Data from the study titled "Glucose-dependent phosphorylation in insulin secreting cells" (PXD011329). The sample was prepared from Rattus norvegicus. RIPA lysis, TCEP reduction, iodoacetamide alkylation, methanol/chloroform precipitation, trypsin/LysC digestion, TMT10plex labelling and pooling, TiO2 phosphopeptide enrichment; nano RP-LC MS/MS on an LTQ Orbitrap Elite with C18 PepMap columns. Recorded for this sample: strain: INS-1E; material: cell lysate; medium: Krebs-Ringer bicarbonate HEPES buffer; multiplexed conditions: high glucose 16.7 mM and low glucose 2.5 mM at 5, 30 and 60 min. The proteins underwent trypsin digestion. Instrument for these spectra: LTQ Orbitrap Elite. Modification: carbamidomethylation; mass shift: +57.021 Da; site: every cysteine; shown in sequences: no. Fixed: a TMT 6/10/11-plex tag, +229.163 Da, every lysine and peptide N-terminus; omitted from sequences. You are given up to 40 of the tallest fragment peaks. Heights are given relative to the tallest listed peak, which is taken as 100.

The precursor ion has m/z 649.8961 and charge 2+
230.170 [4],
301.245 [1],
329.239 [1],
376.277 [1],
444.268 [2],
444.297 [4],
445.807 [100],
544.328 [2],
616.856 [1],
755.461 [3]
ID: VSQPGPQK (prob. 90%)
Intensity explained: 10%; Cleavages seen: 3 of 7; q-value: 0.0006; Protein match: Ecdysoneless cell cycle regulator (Ecd, D3ZA55); Order taken from the database: S2-Q3, P4-Q7
Assigned peaks:
* 376.277 = y1+
* 755.461 = y5+
* 329.239 = b1+
* 544.328 = b3+
* 301.245 = a1+
* 230.170 = tag ion